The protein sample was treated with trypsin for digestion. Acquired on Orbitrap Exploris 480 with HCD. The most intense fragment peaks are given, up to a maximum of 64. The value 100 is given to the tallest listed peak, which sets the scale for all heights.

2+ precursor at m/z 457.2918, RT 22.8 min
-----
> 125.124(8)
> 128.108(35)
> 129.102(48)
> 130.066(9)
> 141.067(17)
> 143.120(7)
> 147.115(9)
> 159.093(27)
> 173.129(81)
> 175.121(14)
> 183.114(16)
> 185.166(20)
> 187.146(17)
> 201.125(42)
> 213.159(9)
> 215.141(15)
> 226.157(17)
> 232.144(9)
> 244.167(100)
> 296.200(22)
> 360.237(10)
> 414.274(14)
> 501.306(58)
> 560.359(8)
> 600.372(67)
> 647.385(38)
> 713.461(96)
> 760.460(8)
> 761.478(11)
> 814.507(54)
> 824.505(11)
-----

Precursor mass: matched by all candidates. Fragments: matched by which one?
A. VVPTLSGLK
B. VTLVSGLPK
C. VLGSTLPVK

Answer: B

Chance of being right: 99%
Ion assignments: 129.102: y1-H2O; 147.115: y1; 173.129: a2; 183.114: b2-H2O; 185.166: internal LV-CO; 187.146: internal TL-CO; 201.125: b2; 213.159: internal LV; 215.141: internal TL; 226.157: y2-H2O; 244.167: y2; 296.200: b3-H2O; 414.274: y4; 501.306: y5; 600.372: y6; 713.461: y7; 814.507: y8